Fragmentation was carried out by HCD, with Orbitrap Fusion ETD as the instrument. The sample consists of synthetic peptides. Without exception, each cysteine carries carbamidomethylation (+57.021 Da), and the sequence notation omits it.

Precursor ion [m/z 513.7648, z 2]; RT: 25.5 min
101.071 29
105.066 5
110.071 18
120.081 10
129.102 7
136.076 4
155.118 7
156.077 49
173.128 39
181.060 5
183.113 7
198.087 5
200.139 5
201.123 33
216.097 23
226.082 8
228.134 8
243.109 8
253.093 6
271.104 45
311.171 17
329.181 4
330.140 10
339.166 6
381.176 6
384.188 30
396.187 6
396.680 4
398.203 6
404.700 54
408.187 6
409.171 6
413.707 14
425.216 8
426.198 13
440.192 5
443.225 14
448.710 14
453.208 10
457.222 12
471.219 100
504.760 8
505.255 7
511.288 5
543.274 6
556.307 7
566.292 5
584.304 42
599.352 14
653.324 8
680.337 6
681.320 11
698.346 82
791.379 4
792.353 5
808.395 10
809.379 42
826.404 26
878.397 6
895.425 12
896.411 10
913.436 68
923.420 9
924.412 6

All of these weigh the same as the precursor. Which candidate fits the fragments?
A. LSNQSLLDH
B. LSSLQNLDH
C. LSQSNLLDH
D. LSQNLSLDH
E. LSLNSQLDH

LSQNLSLDH, labeled D. For the b and y ions, the match counts are 10 for A, 8 for B, 10 for C, 14 for D and 8 for E.

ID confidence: high
Ion assignments:
  101.071 imm(Q)
  110.071 imm(H)
  156.077 y1
  173.128 a2
  183.113 b2-H2O
  198.087 internal SQ-H2O
  200.139 internal NL-CO
  201.123 b2
  216.097 internal SQ
  228.134 internal NL
  243.109 internal QN
  253.093 y2-H2O
  271.104 y2
  311.171 b3-H2O
  329.181 b3
  330.140 internal SQN
  384.188 y3
  404.700 y7-H2O++
  413.707 y7++
  425.216 b4-H2O
  426.198 b4-NH3
  443.225 b4
  448.710 y8-NH3++
  453.208 y4-H2O
  457.222 y8++
  471.219 y4
  504.760 p-H2O++
  505.255 p-NH3++
  556.307 b5
  566.292 y5-H2O
  584.304 y5
  680.337 y6-H2O
  681.320 y6-NH3
  698.346 y6
  808.395 y7-H2O
  809.379 y7-NH3
  826.404 y7
  895.425 y8-H2O
  896.411 y8-NH3
  913.436 y8